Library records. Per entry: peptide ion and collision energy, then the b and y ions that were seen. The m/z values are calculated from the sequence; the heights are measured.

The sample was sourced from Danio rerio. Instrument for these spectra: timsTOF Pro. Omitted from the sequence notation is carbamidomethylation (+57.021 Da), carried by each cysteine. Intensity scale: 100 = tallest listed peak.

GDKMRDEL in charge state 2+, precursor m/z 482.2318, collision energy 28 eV
376.171 13 y(3)
432.191 17 b(4)
532.273 63 y(4)
588.292 19 b(5)
663.313 100 y(5)
703.319 12 b(6)
791.408 13 y(6)
832.362 11 b(7)
906.435 4 y(7)

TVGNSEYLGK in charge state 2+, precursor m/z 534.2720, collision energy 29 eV
317.218 42 y(3)
459.220 62 b(5)
480.282 30 y(4)
609.324 90 y(5)
696.356 17 y(6)
810.399 55 y(7)
867.421 100 y(8)
921.431 17 b(9)
966.489 20 y(9)

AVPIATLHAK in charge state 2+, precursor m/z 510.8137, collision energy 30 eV
268.166 11 b(3)
355.209 36 y(3)
468.293 20 y(4)
569.341 42 y(5)
640.378 100 y(6)
753.462 37 y(7)
850.515 22 y(8)

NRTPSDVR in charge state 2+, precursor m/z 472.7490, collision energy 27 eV
271.151 8 b(2)
274.187 67 y(2)
372.199 16 b(3)
476.246 8 y(4)
556.284 23 b(5)
573.299 22 y(5)
671.311 100 b(6)
674.347 6 y(6)
770.379 16 b(7)

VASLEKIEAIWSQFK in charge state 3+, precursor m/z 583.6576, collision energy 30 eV
255.140 37 y(4)++
294.181 100 y(2)
422.240 46 y(3)
440.240 16 y(7)++
471.269 77 b(9)++
500.271 17 b(5)
509.272 39 y(4)
625.351 13 y(10)++
689.872 20 y(11)++
695.351 64 y(5)
741.451 47 b(7)
789.930 36 y(13)++
808.435 36 y(6)
825.448 80 y(14)++
870.493 63 b(8)
879.472 61 y(7)
941.530 43 b(9)
1008.515 54 y(8)
1121.599 19 y(9)